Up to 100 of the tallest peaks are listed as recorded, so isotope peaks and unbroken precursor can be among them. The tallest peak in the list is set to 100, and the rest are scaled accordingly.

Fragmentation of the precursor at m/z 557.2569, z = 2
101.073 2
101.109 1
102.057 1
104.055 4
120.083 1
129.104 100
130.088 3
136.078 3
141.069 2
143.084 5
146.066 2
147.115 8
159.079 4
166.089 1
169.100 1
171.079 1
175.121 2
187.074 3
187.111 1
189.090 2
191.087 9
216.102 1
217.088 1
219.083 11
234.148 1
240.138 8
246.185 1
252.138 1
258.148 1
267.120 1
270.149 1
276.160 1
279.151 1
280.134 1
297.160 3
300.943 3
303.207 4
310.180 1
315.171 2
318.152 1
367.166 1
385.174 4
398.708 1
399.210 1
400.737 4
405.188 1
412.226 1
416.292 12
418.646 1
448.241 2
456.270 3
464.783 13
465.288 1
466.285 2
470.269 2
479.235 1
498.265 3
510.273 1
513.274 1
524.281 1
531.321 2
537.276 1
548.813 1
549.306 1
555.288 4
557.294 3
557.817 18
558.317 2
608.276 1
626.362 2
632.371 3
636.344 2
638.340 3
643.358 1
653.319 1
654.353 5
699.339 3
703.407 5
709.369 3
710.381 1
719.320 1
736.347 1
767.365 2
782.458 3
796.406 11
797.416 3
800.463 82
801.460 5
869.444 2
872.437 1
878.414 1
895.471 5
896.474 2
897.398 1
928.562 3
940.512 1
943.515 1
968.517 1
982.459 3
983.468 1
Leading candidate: MSQNETFEK, probability 0.90
Share of listed intensity explained: 34%; Bonds covered: 7 of 8; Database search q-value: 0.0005; Protein match: Acyl carrier protein (acpP, A0A2R8A193); Measured neutral mass: 1112.499 Da; Stretches of unproven order: T6-F7
Ion assignments: 101.073 -> imm(Q), 101.109 -> imm(K), 102.057 -> imm(E), 104.055 -> imm(M), 120.083 -> imm(F), 129.104 -> y1-H2O, 130.088 -> y1-NH3, 147.115 -> y1, 191.087 -> a2, 219.083 -> b2, 258.148 -> y2-H2O, 276.160 -> y2, 524.281 -> y4, 653.319 -> y5, 767.365 -> y6, 878.414 -> y7-NH3, 982.459 -> y8, 983.468 -> y8 isotope
Looks chimeric with: GEKPATDLGVK [z=2] - 187.074 -> b2, 246.185 -> y2, 303.207 -> y3, 315.171 -> b3, 412.226 -> b4, 416.292 -> y4, 531.321 -> y5, 632.371 -> y6, 699.339 -> b7, 703.407 -> y7, 800.463 -> y8, 869.444 -> b9, 928.562 -> y9, 968.517 -> b10

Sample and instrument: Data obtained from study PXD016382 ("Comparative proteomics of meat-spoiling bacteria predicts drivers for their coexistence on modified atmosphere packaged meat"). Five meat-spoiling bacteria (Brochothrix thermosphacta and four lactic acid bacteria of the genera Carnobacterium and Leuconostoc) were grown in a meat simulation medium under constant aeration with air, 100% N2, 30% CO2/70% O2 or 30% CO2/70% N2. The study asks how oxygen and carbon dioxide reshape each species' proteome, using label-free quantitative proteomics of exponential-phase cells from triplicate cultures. Sample details: material: bacterial cells; medium: meat simulation medium; time: exponential growth phase. Cleavage enzyme: trypsin. Run on Q Exactive HF-X, fragmented with HCD.